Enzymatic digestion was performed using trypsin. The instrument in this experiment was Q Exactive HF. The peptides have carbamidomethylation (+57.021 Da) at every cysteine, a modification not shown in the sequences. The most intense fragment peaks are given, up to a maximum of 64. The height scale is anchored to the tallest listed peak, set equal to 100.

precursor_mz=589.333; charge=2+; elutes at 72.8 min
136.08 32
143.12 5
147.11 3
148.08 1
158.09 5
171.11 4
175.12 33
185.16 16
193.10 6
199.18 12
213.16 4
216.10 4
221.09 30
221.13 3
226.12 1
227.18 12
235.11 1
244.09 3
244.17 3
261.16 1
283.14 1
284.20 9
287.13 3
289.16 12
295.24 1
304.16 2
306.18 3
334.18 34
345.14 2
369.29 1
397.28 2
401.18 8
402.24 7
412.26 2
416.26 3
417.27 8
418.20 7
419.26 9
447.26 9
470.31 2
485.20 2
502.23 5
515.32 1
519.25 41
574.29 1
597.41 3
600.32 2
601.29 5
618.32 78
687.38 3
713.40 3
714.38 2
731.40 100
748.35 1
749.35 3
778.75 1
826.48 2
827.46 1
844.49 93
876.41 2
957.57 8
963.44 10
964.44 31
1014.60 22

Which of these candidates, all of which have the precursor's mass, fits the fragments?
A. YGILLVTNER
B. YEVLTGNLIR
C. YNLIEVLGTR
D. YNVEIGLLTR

Answer: A (YGILLVTNER). Matching the b and y ions to the spectrum gives 12 for A, 3 for B, 2 for C and 2 for D.

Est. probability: 0.99
Ions assigned:
Y immonium: 136.08
int(GI-CO): 143.12
y1-NH3: 158.09
int(GI): 171.11
y1: 175.12
int(LV-CO): 185.16
a2: 193.10
int(IL-CO): 199.18
int(LV): 213.16
int(TN): 216.10
b2: 221.09
int(IL): 227.18
int(NE): 244.09
int(GIL): 284.20
y2-NH3: 287.13
y2: 304.16
a3: 306.18
b3: 334.18
int(TNE): 345.14
int(GILL): 397.28
y3-NH3: 401.18
y3: 418.20
a4: 419.26
b4: 447.26
y4-NH3: 502.23
y4: 519.25
y5-H2O: 600.32
y5-NH3: 601.29
y5: 618.32
y6-H2O: 713.40
y6-NH3: 714.38
y6: 731.40
y7-H2O: 826.48
y7-NH3: 827.46
y7: 844.49
y8: 957.57
y9: 1014.60